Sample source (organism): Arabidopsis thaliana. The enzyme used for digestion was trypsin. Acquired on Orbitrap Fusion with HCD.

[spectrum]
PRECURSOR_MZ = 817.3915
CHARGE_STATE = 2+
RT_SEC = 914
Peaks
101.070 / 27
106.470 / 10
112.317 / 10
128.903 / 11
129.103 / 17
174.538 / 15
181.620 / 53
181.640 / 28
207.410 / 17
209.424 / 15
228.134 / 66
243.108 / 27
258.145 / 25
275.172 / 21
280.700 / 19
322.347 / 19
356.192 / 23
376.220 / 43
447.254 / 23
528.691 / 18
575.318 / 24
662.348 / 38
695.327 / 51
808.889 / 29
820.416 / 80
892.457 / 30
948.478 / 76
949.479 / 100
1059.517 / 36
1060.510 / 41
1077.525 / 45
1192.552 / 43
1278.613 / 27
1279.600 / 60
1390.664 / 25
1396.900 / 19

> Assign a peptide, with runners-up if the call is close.
INQSDQGAGTSQATQK (confident, 99%)

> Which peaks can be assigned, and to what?
y2 (275.172), y3 (376.220), y4 (447.254), y5 (575.318), y6 (662.348), y8 (820.416), y10 (948.478), y13 (1278.613), b2 (228.134), b3 (356.192), y1-H2O (129.103), y2-NH3 (258.145), y11-NH3 (1059.517), y14-NH3(2+) (695.327), prec-NH3(2+) (808.889), int(NQ) (243.108), immonium Q (101.070)

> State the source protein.
Ras-related protein RABE1a (RABE1A, O24466), residues 195 to 210.

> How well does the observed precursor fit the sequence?
Using the theoretical m/z of 817.3924, one obtains an error of -1.2 ppm.

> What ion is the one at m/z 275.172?
The m/z 275.172 peak is y2, meaning the last 2 residues (QK), charge 1+.

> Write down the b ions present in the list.
b2 and b3.